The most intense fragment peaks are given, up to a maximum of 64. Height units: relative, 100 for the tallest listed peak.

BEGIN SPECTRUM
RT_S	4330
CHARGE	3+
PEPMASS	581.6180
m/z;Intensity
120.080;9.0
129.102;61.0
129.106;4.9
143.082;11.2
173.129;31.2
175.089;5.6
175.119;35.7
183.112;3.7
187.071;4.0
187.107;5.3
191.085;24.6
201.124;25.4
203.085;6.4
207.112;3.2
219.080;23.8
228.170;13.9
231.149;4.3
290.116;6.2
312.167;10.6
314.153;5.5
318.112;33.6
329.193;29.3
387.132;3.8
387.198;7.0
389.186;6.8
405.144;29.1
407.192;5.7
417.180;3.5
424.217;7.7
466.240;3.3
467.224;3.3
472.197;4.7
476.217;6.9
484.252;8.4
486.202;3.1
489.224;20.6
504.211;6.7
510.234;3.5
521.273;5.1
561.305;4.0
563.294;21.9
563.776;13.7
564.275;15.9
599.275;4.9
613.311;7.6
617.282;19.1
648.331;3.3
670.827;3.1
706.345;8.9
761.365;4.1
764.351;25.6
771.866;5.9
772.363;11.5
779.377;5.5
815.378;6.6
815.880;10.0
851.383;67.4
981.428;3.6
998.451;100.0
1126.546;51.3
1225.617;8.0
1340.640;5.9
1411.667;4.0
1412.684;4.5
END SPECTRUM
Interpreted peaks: 120.080 -> immonium F | 173.129 -> a2 | 175.089 -> int(MA-CO) | 175.119 -> y1 | 183.112 -> b2-H2O | 187.071 -> int(AD) | 191.085 -> int(SM-CO) | 201.124 -> b2 | 203.085 -> int(MA) | 219.080 -> int(SM) | 228.170 -> int(VK) | 290.116 -> int(SMA) | 312.167 -> y3-NH3 | 314.153 -> b3-H2O | 318.112 -> int(MAD) | 329.193 -> y3 | 405.144 -> int(SMAD) | 417.180 -> int(MADV) | 472.197 -> y4-NH3 | 489.224 -> y4 | 510.234 -> int(FSFQ) | 613.311 -> y10++ | 617.282 -> y5 | 670.827 -> y11++ | 706.345 -> y12++ | 764.351 -> y6 | 771.866 -> y13++ | 815.378 -> y14++ | 815.880 -> y14++ isotope | 851.383 -> y7 | 981.428 -> y8-NH3 | 998.451 -> y8 | 1225.617 -> y10 | 1340.640 -> y11 | 1411.667 -> y12
Ranked matches:
1. ISMADVKFSFQC(+57.02)PGR [99%]
Mods: carbamidomethylation on C12; Precursor error: +2.4 ppm; Intensity explained: 67%; Backbone bonds with an ion: 12 of 14; Protein match: Scaffold protein ILK (ILK, Q13418); Residues: 335-349; Observed mass: 1741.832 Da; Residues the ladder does not order: V6-K7, P13-G14

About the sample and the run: The sample originates from Homo sapiens. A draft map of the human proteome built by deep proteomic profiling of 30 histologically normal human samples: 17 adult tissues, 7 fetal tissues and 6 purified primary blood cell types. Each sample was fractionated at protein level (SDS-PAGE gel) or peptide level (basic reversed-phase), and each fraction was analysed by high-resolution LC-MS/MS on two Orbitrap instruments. Conditions of this sample: clinical group: histologically normal; time: adult; material: gallbladder; extract: basic reversed-phase peptide fractionation; method: basic reversed-phase fractionation, LTQ Orbitrap Elite; fraction: 03. The digestion used trypsin. Fragmentation mode: HCD.